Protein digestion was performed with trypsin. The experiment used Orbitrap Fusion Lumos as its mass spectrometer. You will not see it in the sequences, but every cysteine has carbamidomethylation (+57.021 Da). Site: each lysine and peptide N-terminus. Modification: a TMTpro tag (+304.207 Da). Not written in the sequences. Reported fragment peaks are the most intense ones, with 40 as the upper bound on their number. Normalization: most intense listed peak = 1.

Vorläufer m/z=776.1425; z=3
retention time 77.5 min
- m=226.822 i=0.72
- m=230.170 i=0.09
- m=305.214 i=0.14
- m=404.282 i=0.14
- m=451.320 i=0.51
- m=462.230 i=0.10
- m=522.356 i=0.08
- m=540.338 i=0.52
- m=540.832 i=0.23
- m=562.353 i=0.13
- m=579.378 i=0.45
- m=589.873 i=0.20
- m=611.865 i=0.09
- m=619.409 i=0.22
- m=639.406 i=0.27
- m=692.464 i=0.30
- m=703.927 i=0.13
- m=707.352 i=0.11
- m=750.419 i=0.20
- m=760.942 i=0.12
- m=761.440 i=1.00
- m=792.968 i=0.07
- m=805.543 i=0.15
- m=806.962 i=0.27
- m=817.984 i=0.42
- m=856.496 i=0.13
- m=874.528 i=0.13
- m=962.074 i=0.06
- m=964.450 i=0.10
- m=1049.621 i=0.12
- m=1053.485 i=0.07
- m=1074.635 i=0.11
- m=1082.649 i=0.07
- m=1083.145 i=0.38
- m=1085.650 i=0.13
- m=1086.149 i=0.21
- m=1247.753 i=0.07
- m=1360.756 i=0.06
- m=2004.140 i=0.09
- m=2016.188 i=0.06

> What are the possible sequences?
VKQDVVQ[+0.9840]DLIQK (0.99)

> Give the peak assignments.
305.214: tag ion; 404.282: b1; 451.320: y1; 540.338: b4^2+; 562.353: y2-NH3; 579.378: y2; 589.873: b5^2+; 639.406: b6^2+; 692.464: y3; 703.927: b7^2+; 761.440: b8^2+; 805.543: y4; 817.984: b9^2+; 874.528: b10^2+; 962.074: y11^2+; 1049.621: y6; 1247.753: y8

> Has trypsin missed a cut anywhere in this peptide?
1 altogether: after K2.

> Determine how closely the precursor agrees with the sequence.
That is an error of -1.4 ppm, since the calculated m/z is 776.1436.

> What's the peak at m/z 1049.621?
Assignment for m/z 1049.621: y6, i.e. the last 6 residues (QDLIQK), charge 1+.